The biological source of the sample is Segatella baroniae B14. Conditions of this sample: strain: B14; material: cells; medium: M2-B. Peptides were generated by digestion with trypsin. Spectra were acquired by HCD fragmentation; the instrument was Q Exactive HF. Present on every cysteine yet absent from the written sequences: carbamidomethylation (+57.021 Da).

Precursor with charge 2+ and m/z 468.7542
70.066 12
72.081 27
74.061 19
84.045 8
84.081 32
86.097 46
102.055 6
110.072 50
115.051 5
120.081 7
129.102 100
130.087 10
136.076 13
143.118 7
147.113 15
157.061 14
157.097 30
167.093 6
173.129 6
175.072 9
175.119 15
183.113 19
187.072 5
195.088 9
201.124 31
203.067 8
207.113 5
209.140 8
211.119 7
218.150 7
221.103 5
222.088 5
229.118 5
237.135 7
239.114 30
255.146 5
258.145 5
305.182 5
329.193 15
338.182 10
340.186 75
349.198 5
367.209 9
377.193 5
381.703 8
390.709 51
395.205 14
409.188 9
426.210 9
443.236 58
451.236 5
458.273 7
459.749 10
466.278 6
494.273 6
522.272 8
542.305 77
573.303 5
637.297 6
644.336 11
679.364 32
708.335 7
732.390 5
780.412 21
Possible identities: {"GVTHVNGPR": "confident, 99%"}
Elemental formula: C39H65N15O12
Calculated monoisotopic mass: 935.4937 Da
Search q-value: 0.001
Protein: Uncharacterized protein (PBR_1468, D8DTI4)
Location: 345-353
Precursor neutral mass: 935.494 Da
Cleavage: one end was not made by the enzyme
Marked peaks: [(175.119, "y1"), (329.193, "y3"), (443.236, "y4"), (542.305, "y5"), (679.364, "y6"), (340.186, "y6 2+"), (780.412, "y7"), (390.709, "y7 2+"), (157.097, "b2"), (258.145, "b3"), (395.205, "b4"), (494.273, "b5"), (381.703, "b8 2+"), (255.146, "y2-NH3"), (426.210, "y4-NH3"), (377.193, "b4-H2O"), (129.102, "a2"), (367.209, "a4"), (466.278, "a5"), (459.749, "precursor-H2O 2+"), (173.129, "int(VT-CO)"), (183.113, "int(VT-H2O)"), (201.124, "int(VT)"), (209.140, "int(HV-CO)"), (211.119, "int(TH-CO)"), (221.103, "int(TH-H2O)"), (237.135, "int(HV)"), (239.114, "int(TH)"), (338.182, "int(VTH)"), (70.066, "immonium P"), (72.081, "immonium V"), (74.061, "immonium T"), (110.072, "immonium H")]